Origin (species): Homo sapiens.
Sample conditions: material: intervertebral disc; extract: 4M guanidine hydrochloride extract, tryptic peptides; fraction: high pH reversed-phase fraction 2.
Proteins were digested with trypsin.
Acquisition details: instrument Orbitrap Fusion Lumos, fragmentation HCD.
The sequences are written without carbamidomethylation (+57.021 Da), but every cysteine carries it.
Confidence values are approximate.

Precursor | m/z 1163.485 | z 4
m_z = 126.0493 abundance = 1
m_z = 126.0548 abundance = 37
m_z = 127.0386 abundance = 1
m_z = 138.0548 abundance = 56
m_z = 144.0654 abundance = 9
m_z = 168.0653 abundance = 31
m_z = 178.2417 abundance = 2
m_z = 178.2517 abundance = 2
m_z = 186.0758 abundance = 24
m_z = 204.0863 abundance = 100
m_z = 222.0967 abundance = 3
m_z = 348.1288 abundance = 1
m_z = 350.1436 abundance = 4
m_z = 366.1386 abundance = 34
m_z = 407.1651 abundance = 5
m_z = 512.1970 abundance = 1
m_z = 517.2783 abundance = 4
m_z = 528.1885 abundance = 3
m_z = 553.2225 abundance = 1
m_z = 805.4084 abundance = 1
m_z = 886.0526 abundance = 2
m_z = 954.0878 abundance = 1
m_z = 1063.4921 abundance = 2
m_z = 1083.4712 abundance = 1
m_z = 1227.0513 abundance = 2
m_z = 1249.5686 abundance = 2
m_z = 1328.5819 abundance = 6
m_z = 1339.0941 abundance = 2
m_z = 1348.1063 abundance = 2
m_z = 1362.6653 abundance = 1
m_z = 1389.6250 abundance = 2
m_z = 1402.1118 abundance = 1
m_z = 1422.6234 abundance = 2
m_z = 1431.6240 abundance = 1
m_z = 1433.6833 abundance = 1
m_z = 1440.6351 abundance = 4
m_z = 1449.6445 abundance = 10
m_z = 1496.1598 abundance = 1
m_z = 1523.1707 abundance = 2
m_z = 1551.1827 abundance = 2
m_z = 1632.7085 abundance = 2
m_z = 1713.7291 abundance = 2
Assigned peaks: 138.0548 is oxonium HexNAc fragment | 144.0654 is oxonium HexNAc fragment | 168.0653 is oxonium HexNAc-2H2O | 186.0758 is oxonium HexNAc-H2O | 204.0863 is oxonium HexNAc | 366.1386 is oxonium HexHexNAc | 512.1970 is oxonium HexHexNAcFuc | 517.2783 is y4 | 528.1885 is oxonium Hex2HexNAc | 805.4084 is y6 | 1063.4921 is y8 | 1227.0513 is y20++ | 1249.5686 is y9 | 1348.1063 is Y0++ | 1362.6653 is y10 | 1433.6833 is y11 | 1449.6445 is Y1++ | 1551.1827 is Y2++ | 1632.7085 is b14
Best hit: ELPGVCNETMMALWEECKPCLK carrying about 1956 Da of N-glycan of unsettled composition
Est. probability: 90%